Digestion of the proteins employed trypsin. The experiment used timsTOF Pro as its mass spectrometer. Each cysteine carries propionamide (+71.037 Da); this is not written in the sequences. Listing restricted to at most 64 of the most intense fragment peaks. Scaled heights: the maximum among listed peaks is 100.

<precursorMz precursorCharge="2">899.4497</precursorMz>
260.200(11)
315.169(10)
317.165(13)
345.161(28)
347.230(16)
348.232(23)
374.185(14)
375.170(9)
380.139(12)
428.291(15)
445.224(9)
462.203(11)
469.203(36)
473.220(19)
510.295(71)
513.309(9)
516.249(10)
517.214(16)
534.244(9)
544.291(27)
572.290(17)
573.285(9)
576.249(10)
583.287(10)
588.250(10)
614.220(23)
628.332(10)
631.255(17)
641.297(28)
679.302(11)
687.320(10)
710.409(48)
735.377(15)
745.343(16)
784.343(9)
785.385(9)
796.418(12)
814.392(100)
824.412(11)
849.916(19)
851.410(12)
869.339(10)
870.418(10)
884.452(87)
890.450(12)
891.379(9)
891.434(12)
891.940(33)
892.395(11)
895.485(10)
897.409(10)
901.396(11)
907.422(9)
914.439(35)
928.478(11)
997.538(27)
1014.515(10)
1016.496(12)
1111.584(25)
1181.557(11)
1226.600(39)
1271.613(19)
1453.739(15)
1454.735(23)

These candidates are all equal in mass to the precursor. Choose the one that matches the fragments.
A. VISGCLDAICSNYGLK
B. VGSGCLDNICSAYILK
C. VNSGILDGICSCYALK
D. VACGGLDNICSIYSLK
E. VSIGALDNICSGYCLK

VACGGLDNICSIYSLK, option D. b and y ions that find a matching peak: 2 for A, 2 for B, 2 for C, 15 for D and 2 for E.

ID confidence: 0.99
Assignments: 260.200 is y2, 317.165 is a3, 345.161 is b3, 347.230 is y3, 375.170 is int ICS, 510.295 is y4, 544.291 is a6, 572.290 is b6, 687.320 is b7, 710.409 is y6, 784.343 is b8-NH3, 814.392 is y14++, 849.916 is y15++, 884.452 is y7, 890.450 is precursor-H2O++, 897.409 is b9-NH3, 914.439 is b9, 997.538 is y8, 1111.584 is y9, 1226.600 is y10, 1453.739 is y13, 1454.735 is y13 iso1